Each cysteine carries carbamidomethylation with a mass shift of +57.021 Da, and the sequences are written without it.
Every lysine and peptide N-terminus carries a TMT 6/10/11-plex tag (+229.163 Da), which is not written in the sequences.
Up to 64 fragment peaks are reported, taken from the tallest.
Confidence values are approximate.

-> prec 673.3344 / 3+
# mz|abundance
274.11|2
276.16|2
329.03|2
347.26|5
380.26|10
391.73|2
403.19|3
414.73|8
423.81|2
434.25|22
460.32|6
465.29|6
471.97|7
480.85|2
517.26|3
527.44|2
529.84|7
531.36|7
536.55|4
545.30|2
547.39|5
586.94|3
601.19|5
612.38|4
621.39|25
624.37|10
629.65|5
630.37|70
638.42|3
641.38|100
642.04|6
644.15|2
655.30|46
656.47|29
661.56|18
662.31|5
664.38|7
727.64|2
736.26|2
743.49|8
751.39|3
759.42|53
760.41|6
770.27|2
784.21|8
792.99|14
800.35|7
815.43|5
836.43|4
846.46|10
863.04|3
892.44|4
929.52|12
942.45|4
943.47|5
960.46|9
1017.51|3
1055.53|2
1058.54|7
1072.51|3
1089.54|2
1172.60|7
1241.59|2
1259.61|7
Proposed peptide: TEPVSGEENSPDISATR
Reliability: 0.99
Mods: only the fixed ones; Chemical formula: C80[13C]4H137N22[15N]O34; Calculated monoisotopic mass: 2016.9803 Da; Precursor error: +0.5 ppm; Share of listed intensity explained: 51%; Bond coverage: 10 of 16; Order taken from the database: T1-E2, P3-S5, G6-E7, P11-D12, T16-R17
Peak labels: 276.16 = y2, 347.26 = y3, 434.25 = y4, 547.39 = y5, 759.42 = y7, 380.26 = y7 2+, 846.46 = y8, 423.81 = y8 2+, 960.46 = y9, 480.85 = y9 2+, 1089.54 = y10, 545.30 = y10 2+, 460.32 = b2, 743.49 = b5, 929.52 = b7, 1058.54 = b8, 529.84 = b8 2+, 1172.60 = b9, 586.94 = b9 2+, 1259.61 = b10, 630.37 = b10 2+, 792.99 = b13 2+, 414.73 = y8-H2O 2+, 942.45 = y9-H2O, 943.47 = y9-NH3, 1072.51 = y10-NH3, 1241.59 = b10-H2O, 621.39 = b10-H2O 2+, 784.21 = b13-H2O 2+, 760.41 = y7 isotope

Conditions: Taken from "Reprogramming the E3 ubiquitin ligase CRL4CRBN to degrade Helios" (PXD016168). This sample is of Homo sapiens origin. Experimental condition: run type: fraction series; strain: Jurkat; material: cells; health: T-cell acute lymphoblastic leukemia cell line; time: 4 hours; tmt channels: vehicle (DMSO) x3, ALV1 1 µM, ALV2 1 µM; fraction: 9. Enzyme used for proteolysis: trypsin. Instrument = Orbitrap Fusion Lumos; fragmentation = CID. Low-resolution MS/MS; allow 0.5 m/z on fragment masses.